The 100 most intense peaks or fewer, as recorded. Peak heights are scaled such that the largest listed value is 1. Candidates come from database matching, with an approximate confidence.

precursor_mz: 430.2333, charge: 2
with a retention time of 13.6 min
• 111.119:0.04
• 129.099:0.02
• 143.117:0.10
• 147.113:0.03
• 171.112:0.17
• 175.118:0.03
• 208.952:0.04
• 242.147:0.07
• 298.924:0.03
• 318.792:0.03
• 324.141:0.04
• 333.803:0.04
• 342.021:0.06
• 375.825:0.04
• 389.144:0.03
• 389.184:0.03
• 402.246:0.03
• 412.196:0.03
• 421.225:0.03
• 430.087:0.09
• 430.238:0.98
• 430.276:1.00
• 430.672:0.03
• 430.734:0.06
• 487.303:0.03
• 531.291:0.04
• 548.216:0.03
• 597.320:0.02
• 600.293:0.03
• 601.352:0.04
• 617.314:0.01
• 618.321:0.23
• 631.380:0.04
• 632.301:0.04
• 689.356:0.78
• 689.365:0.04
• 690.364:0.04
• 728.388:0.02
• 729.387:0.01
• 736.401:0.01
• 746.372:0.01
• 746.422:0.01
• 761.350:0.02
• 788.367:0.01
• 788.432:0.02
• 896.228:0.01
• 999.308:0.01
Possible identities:
* AVASEVQR - very strong, 99%
PTMs: none
Intensity explained: 56%
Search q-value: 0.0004
Peak annotations: 143.117 = a2; 171.112 = b2; 175.118 = y1; 242.147 = b3; 402.246 = y3; 421.225 = p-18^2; 430.238 = p^2; 531.291 = y4; 618.321 = y5; 689.356 = y6; 690.364 = y6 M+1; 788.432 = y7

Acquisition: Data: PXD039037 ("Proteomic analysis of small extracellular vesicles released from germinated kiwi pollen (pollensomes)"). Sampled organism(s): Actinidia chinensis. Sample details: material: extracellular vesicles from pollen; treatment: germinated pollen; medium: germination medium (10% sucrose, boric acid, calcium nitrate). The protein sample was treated with trypsin for digestion. Analysis was carried out on TripleTOF 6600.